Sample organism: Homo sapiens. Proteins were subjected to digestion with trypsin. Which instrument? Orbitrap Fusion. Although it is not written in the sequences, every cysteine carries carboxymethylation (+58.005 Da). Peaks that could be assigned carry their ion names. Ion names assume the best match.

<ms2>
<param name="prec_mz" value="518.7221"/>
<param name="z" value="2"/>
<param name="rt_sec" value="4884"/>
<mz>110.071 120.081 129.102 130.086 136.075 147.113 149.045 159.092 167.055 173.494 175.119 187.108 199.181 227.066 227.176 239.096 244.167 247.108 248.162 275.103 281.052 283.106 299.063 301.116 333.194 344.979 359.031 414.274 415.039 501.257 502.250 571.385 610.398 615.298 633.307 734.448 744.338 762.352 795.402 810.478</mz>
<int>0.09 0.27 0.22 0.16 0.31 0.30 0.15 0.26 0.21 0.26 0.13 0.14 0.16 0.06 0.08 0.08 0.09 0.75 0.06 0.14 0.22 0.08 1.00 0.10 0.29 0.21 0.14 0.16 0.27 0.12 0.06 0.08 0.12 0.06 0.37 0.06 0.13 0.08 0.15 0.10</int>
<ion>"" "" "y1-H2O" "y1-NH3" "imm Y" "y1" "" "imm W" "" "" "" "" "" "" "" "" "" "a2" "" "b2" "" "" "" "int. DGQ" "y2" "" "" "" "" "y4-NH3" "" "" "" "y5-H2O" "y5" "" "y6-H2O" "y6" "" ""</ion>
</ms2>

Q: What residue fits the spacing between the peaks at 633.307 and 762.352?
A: The distance between the peaks is 129.045, which fits the residue mass of glutamate (E), 129.043.

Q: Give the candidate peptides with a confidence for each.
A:
- (-17.03)-QYEDGQWK - 0.98

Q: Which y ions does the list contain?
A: y1, y2, y5 and y6.

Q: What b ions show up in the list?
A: b2.